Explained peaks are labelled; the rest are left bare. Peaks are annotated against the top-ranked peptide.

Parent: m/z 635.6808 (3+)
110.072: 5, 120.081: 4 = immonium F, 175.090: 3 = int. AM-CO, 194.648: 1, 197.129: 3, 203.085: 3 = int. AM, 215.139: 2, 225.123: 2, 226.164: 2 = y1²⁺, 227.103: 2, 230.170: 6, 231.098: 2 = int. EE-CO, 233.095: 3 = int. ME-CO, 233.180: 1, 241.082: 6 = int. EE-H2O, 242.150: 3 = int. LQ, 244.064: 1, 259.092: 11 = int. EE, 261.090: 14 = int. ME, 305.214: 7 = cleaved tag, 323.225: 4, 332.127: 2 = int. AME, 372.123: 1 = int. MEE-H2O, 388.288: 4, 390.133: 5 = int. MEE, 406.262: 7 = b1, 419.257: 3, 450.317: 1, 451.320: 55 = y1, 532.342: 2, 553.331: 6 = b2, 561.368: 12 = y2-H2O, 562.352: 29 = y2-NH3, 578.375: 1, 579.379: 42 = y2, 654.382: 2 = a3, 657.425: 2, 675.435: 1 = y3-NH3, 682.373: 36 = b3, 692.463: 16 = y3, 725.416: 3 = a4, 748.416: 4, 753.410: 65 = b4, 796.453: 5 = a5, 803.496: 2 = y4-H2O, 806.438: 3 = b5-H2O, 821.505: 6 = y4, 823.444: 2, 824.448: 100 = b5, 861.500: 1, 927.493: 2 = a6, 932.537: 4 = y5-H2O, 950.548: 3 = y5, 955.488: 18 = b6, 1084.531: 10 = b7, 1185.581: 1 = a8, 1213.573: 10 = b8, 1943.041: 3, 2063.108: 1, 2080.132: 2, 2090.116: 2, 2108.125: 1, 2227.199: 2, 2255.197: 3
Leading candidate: (+304.21)-TFEAAMEELQK(+304.21) [99%]
Mods: a TMTpro tag on the N-terminus and a TMTpro tag on K11
Theoretical neutral mass: 1904.0210 Da
Mass error: -0.2 ppm
Matched intensity: 89%
Protein match: Titin (TTN, A0A9F5I8Y1)
Measured neutral mass: 1904.021 Da
Order taken from the database: none

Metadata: Taxon: Python bivittatus. The study asks how post-prandial cardiac hypertrophy in Burmese pythons regresses during fasting after a meal. Python ventricular tissue from several feeding timepoints (2 pythons per timepoint, 2 preparations per ventricle) was profiled by TMT-based proteomics alongside transcriptomics, and FoxO1 function was tested in cultured cardiomyocytes treated with post-fed python plasma. The sample: material: heart ventricle tissue; mixed: pooled feeding timepoints (TMT multiplex). Enzyme used for proteolysis: trypsin. Spectrometer: Q Exactive HF-X. Note that fragments of known charge are reported as if singly charged.